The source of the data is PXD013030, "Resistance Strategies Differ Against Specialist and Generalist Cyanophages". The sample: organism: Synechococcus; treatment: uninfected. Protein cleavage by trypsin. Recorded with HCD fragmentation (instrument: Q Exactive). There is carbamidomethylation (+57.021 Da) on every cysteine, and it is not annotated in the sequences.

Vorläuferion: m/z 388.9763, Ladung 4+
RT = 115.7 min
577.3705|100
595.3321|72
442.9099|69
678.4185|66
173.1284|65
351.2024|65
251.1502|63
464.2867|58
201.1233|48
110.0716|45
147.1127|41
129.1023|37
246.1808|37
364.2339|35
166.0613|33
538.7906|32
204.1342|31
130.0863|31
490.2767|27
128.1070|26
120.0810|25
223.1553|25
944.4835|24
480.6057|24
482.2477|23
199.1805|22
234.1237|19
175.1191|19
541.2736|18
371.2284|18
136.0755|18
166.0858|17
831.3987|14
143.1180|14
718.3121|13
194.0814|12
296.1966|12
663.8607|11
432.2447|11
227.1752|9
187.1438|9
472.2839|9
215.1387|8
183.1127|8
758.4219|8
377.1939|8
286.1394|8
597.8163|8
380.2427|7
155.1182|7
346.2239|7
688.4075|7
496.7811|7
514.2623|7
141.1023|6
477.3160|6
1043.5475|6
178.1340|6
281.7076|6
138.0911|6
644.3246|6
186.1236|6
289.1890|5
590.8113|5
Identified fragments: 110.0716: imm. H, 129.1023: y1-H2O, 130.0863: y1-NH3, 136.0755: imm. Y, 147.1127: y1, 199.1805: a2, 227.1752: b2, 246.1808: y2, 286.1394: int. GEV, 346.2239: b3-H2O, 364.2339: b3, 432.2447: y4, 442.9099: y11+++, 477.3160: b4, 480.6057: y12+++, 482.2477: y8++, 538.7906: y9++, 595.3321: y10++, 644.3246: y6, 663.8607: y11++
Best candidate: LIHLIYRPDGEVK
ID confidence: 99%
Alternatives: -
Formula: C72H117N19O19
Theoretical neutral mass: 1551.8773 Da
Explained intensity: 36%
Backbone bonds with an ion: 9 of 12
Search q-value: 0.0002
Precursor neutral mass: 1551.876 Da
Residues the ladder does not order: Y6-R7, P8-D9, G10-E11